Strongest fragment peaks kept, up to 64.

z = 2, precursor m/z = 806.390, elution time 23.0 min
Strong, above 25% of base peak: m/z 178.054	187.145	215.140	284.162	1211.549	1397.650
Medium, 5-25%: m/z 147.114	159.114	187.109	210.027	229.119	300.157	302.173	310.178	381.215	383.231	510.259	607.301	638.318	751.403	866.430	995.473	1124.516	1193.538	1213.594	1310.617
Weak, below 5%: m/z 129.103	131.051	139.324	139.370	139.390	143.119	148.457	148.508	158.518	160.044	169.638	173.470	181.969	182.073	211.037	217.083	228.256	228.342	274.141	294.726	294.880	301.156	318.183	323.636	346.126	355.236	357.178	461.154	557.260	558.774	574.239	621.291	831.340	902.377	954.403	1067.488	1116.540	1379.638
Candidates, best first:
* TISVSEEDLQEAYK 99%
Elemental formula: C69H110N16O28 | Monoisotopic mass: 1610.7675 Da | Matched intensity: 74% | Bond coverage: 12 of 13 | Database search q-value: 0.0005 | Source protein: Peptidyl-prolyl cis-trans isomerase ppiD (psrA, Q1Q5X6) | Location: 165-178 | Species: Kuenenia stuttgartiensis | Order not shown by the fragments: T1-I2
Ion assignments: a2 187.145 | y10 1211.549 | y12 1397.650 | b2 215.140 | b3-H2O 284.162 | y8 995.473 | b3 302.173 | y9 1124.516 | y7 866.430 | y11 1310.617 | internal-SV-CO 159.114 | y6 751.403 | y4 510.259 | y5 638.318 | b4-H2O 383.231 | internal-SV 187.109 | y3 381.215 | y2 310.178 | internal-DL 229.119 | y1 147.114 | y10-H2O 1193.538 | internal-SE 217.083 | y12-H2O 1379.638 | y5-NH3 621.291 | internal-SVS 274.141 | y1-H2O 129.103 | internal-SEED 461.154 | internal-SEE 346.126 | internal-DLQ 357.178

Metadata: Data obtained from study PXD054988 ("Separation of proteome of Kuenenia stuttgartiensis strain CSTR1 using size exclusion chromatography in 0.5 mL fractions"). The sample under study is from Candidatus Kuenenia stuttgartensis. The sample: run type: fraction series; strain: CSTR1; material: cell extract; extract: size exclusion fraction F17 (0.5 mL); fraction: F17. Digest: trypsin. Tandem mass spectra were obtained on Orbitrap Fusion by means of HCD fragmentation.